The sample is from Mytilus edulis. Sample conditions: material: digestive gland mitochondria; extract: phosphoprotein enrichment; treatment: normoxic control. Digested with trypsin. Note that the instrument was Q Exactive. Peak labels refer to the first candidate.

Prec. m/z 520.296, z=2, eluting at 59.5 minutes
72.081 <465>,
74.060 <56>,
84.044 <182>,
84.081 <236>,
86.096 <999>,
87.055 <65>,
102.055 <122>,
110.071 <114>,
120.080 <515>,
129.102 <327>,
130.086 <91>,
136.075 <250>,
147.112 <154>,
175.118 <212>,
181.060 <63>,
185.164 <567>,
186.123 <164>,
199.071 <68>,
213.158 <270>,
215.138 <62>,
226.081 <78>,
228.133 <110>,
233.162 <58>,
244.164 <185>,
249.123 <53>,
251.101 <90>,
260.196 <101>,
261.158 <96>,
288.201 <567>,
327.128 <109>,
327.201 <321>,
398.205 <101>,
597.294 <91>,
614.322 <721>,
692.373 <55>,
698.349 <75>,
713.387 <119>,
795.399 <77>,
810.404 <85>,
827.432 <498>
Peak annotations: 72.081 is imm. V | 86.096 is imm. L/I | 87.055 is imm. N | 175.118 is y1 | 185.164 is a2 | 213.158 is b2 | 228.133 is int IN | 288.201 is y2 | 327.128 is int PND | 327.201 is b3 | 597.294 is y5-NH3 | 614.322 is y5 | 713.387 is y6 | 810.404 is y7-NH3 | 827.432 is y7
Interpretation: VINVPNDIR
Estimated confidence: high, 99%
Mods: none
Calculated monoisotopic mass: 1038.5822 Da
Matched intensity: 61%
Backbone bonds with an ion: 5 of 8
Species: Mytilus edulis
Measured neutral mass: 1038.577 Da
Residues whose order the peaks leave open: V1-I2, P5-D7